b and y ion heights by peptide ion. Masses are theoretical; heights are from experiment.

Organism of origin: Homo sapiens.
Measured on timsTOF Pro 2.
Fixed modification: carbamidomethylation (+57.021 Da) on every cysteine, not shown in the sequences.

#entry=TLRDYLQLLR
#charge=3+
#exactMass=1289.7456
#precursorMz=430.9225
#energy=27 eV
m/e	int	ion
288.203	20.0	y2
371.240	29.5	b3
401.287	39.0	y3
403.250	20.9	y6²⁺
486.267	72.4	b4
529.346	88.6	y4
538.814	100.0	y8²⁺
595.356	19.0	y9²⁺
642.430	10.5	y5
649.330	63.8	b5
762.414	26.7	b6

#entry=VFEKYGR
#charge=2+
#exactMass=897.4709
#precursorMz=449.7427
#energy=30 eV
m/e	int	ion
232.140	28.9	y2
395.204	57.8	y3
523.299	76.2	y4
652.341	100.0	y5
799.410	49.7	y6

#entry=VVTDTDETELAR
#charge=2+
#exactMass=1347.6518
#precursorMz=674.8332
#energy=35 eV
m/e	int	ion
246.156	19.5	y2
359.240	18.0	y3
488.283	29.3	y4
589.330	36.8	y5
718.373	54.9	y6
833.400	42.1	y7
934.448	42.8	y8
1049.475	7.5	y9
1150.522	100.0	y10

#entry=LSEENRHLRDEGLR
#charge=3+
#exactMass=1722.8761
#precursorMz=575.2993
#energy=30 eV
m/e	int	ion
330.166	54.0	b3
345.224	41.6	y3
365.180	39.3	b6²⁺
373.201	82.0	y6²⁺
429.743	33.7	y7²⁺
433.709	100.0	b7²⁺
459.209	40.5	b4
474.267	47.2	y4
498.273	93.3	y8²⁺
576.323	47.2	y9²⁺
589.294	51.7	y5
625.815	31.5	b10²⁺
690.337	65.2	b11²⁺
718.847	32.6	b12²⁺
729.353	11.2	b6
745.395	23.6	y6
762.387	27.0	y12²⁺
775.390	50.6	b13²⁺
805.903	100.0	y13²⁺

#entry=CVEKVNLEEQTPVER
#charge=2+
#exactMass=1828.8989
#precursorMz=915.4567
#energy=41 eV
m/e	int	ion
260.106	64.2	b2
389.149	39.6	b3
500.283	90.6	y4
517.244	62.3	b4
601.330	90.6	y5
616.312	100.0	b5
729.389	18.9	y6
987.474	41.5	y8
1100.558	69.8	y9
1214.601	69.8	y10
1229.583	69.8	b10
1313.670	56.6	y11
1330.631	47.2	b11
1441.765	18.9	y12

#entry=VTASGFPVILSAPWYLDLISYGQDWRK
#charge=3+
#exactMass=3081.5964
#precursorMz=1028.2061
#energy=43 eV
m/e	int	ion
303.214	60.3	y2
416.214	52.6	b5
563.282	38.5	b6
660.335	51.3	b7
759.404	57.7	b8
789.400	76.9	y6
872.488	30.8	b9
952.464	26.9	y7
970.489	55.1	y15²⁺
1006.007	100.0	y16²⁺
1039.496	65.4	y8
1049.523	28.2	y17²⁺
1106.065	15.4	y18²⁺
1152.580	29.5	y9
1162.607	35.9	y19²⁺
1212.141	12.8	y20²⁺
1260.668	70.5	y21²⁺
1334.202	14.1	y22²⁺
1362.713	66.7	y23²⁺
1406.229	34.6	y24²⁺
1441.747	12.8	y25²⁺
1492.271	34.6	y26²⁺
1493.775	26.9	y12

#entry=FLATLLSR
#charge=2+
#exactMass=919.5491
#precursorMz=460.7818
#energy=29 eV
m/e	int	ion
261.160	10.8	b2
262.151	13.9	y2
375.235	18.3	y3
488.319	14.9	y4
589.367	10.5	y5
660.404	100.0	y6
773.488	3.7	y7